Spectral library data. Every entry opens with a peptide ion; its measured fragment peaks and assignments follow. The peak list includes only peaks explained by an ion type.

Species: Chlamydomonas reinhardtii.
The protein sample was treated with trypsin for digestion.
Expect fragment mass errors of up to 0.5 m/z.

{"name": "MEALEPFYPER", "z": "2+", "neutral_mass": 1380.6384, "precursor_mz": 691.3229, "ions": [[233.1, 0.02, "a2"], [243.1, 0.02, "b2-18"], [261.1, 0.08, "b2"], [314.2, 0.02, "b3-18"], [332.2, 0.14, "b3"], [401.3, 0.16, "y3"], [417.3, 0.05, "a4"], [445.2, 0.08, "b4"], [556.3, 0.06, "b5-18"], [564.3, 0.04, "y4"], [574.3, 0.36, "b5"], [575.3, 0.08, "b5 isotope"], [682.5, 0.13, "prec-18^2"], [808.5, 1.00, "y6"], [809.5, 0.35, "y6 isotope"], [818.5, 0.04, "b7"], [937.5, 0.30, "y7"], [938.5, 0.11, "y7 isotope"], [981.5, 0.13, "b8"], [982.5, 0.04, "b8 isotope"], [1050.6, 0.08, "y8"], [1051.6, 0.03, "y8 isotope"], [1121.6, 0.13, "y9"], [1122.6, 0.05, "y9 isotope"]]}
Reliability: confident

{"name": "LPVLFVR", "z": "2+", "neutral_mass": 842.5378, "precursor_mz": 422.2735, "ions": [[175.1, 0.03, "y1"], [183.1, 0.06, "a2"], [211.1, 0.10, "b2"], [274.2, 0.02, "y2"], [310.2, 0.09, "b3"], [317.3, 0.04, "y5^2"], [365.9, 1.00, "y6^2"], [395.3, 0.04, "a4"], [404.2, 0.04, "y3-17"], [413.4, 0.05, "prec-18^2"], [534.4, 0.17, "y4"], [535.4, 0.05, "y4 isotope"], [633.4, 0.27, "y5"], [634.4, 0.10, "y5 isotope"], [730.5, 0.08, "y6"], [731.5, 0.03, "y6 isotope"]]}
Reliability: confident

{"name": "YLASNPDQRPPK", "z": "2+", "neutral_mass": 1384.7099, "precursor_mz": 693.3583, "ions": [[249.2, 0.18, "a2"], [277.1, 0.16, "b2"], [341.2, 0.24, "y3"], [348.3, 0.10, "b3"], [419.3, 0.12, "y7^2"], [476.3, 0.11, "y8^2"], [497.3, 0.17, "y4"], [531.3, 0.12, "b5-18"], [555.4, 0.49, "y10^2"], [625.5, 0.73, "y5"], [626.4, 0.17, "y5 isotope"], [761.4, 0.27, "b7"], [819.5, 0.11, "y7-18"], [837.6, 1.00, "y7"], [838.5, 0.36, "y7 isotope"], [951.6, 0.22, "y8"], [952.5, 0.13, "y8 isotope"], [1038.6, 0.24, "y9"], [1039.7, 0.10, "y9 isotope"], [1045.6, 0.27, "b9"], [1046.6, 0.10, "b9 isotope"], [1092.7, 0.10, "y10-17"], [1109.6, 0.18, "y10"], [1110.7, 0.09, "y10 isotope"]]}
Reliability: confident

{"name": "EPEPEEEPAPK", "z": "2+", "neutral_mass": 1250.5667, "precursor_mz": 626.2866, "ions": [[209.2, 0.05, "b2-18"], [227.1, 0.07, "b2"], [244.2, 0.32, "y2"], [338.2, 0.23, "b3-18"], [356.2, 0.19, "b3"], [412.4, 0.62, "y4"], [413.4, 0.10, "y4 isotope"], [448.7, 1.00, "y8^2"], [513.4, 0.21, "y9^2"], [541.3, 0.71, "y5"], [542.4, 0.15, "y5 isotope"], [564.2, 0.30, "b5-18"], [565.2, 0.06, "b5-18 isotope"], [617.2, 0.48, "prec-18^2"], [652.4, 0.05, "y6-18"], [653.4, 0.06, "y6-17"], [670.4, 0.45, "y6"], [671.4, 0.14, "y6 isotope"], [693.3, 0.41, "b6-18"], [694.3, 0.14, "b6-18 isotope"], [799.5, 0.10, "y7"], [822.3, 0.38, "b7-18"], [823.5, 0.13, "b7-18 isotope"], [896.5, 0.59, "y8"], [897.5, 0.25, "y8 isotope"], [990.5, 0.16, "b9-18"]]}
Reliability: confident

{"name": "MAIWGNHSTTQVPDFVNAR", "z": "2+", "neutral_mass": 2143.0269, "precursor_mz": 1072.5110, "ions": [[606.5, 0.36, "y5"], [607.5, 0.07, "y5 isotope"], [810.5, 0.14, "b7"], [811.6, 0.07, "b7 isotope"], [818.5, 1.00, "y7"], [819.5, 0.28, "y7 isotope"], [822.0, 0.07, "y15^2"], [917.6, 0.18, "y8"], [971.8, 0.17, "y17^2"], [998.5, 0.07, "b9"], [1045.8, 0.21, "y9"], [1146.7, 0.13, "y10"], [1147.6, 0.09, "y10 isotope"], [1227.7, 0.33, "b11"], [1228.7, 0.10, "b11 isotope"], [1308.7, 0.07, "b12-18"], [1309.8, 0.13, "b12-17"], [1326.7, 0.51, "b12"], [1327.7, 0.22, "b12 isotope"], [1334.7, 0.34, "y12"], [1335.8, 0.13, "y12 isotope"], [1471.8, 0.17, "y13"], [1472.8, 0.09, "y13 isotope"], [1538.8, 0.17, "b14"], [1539.8, 0.09, "b14 isotope"], [1642.8, 0.08, "y15"]]}
Reliability: confident